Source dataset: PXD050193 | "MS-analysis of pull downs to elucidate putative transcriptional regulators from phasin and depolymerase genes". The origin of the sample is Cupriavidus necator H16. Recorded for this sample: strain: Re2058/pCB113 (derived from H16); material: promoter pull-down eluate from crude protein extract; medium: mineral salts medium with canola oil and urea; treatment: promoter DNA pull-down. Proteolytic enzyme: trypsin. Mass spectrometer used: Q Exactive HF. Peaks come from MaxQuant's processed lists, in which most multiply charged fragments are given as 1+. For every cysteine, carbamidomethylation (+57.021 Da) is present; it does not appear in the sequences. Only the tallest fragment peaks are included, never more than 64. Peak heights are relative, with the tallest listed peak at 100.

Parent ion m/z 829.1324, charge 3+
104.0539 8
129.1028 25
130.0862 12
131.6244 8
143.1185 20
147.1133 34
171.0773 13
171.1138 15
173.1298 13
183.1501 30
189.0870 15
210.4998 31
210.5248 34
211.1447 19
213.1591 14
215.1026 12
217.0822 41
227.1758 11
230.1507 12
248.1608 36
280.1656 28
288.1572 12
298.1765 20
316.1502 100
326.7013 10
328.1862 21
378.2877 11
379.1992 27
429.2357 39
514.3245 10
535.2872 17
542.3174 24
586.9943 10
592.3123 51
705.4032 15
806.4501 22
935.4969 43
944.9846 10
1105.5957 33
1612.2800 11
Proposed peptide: TDVLLLDVTPLSLGIETLGGVMTK
Confidence: 99%
Next best: -
PTMs: none
Molecular formula: C111H193N25O36S
Mass error: -0.3 ppm
Bonds covered: 13 of 23
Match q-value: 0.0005
Taxon: Cupriavidus necator
Stretches of unproven order: T1-D2, L6-L13, G14-I15, G20-V21
What each peak is:
104.05,imm(M)
129.10,y1-H2O+
130.09,y1-NH3+
143.12,int LG-CO
147.11,y1+
171.11,int LG
183.15,int PL-CO
189.09,a2+
211.14,int PL
213.16,int VL
215.10,int DV
217.08,b2+
227.18,int LL
230.15,y2-H2O+
248.16,y2+
280.17,int VTP-H2O
288.16,a3+
298.18,int VTP
316.15,b3+
328.19,int DVL
379.20,y3+
429.24,b4+
514.32,a5+
535.29,y5+
542.32,b5+
592.31,y6+
705.40,y7+
806.45,y8+
935.50,y9+
1105.60,y11+